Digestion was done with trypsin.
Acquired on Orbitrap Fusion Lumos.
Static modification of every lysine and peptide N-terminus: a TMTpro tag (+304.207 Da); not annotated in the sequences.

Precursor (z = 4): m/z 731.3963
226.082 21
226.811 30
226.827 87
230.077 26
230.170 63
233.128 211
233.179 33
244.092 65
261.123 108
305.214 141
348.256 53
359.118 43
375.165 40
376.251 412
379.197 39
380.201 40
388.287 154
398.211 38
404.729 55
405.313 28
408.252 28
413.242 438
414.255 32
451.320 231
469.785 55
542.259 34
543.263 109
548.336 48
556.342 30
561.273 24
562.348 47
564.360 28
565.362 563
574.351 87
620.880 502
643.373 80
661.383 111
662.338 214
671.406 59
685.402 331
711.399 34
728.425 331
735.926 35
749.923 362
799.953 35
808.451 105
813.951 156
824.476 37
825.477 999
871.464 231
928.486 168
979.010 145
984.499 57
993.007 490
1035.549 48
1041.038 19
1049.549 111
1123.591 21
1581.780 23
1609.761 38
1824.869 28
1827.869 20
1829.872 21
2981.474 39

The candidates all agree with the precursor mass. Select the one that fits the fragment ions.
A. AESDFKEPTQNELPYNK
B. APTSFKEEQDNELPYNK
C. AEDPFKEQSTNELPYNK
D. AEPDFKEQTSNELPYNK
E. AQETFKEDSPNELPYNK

Which one? B, APTSFKEEQDNELPYNK. b and y ion matches: 11 for A, 18 for B, 11 for C, 11 for D and 11 for E.

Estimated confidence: 99%
Peak labels:
230.077 → internal-DN
233.128 → internal-PY-CO
244.092 → internal-QD
261.123 → internal-PY
305.214 → intact tag
348.256 → a1
359.118 → internal-DNE
375.165 → internal-PYN
376.251 → b1
404.729 → y4-NH3++
413.242 → y4++
451.320 → y1
469.785 → y5++
548.336 → y2-NH3
556.342 → b3-H2O
562.348 → internal-KE
565.362 → y2
574.351 → b3
620.880 → b6++
643.373 → b4-H2O
661.383 → b4
685.402 → b7++
711.399 → y3-NH3
728.425 → y3
749.923 → b8++
808.451 → b5
813.951 → b9++
825.477 → y4
871.464 → b10++
928.486 → b11++
984.499 → b12-NH3++
993.007 → b12++
1041.038 → b13-NH3++
1049.549 → b13++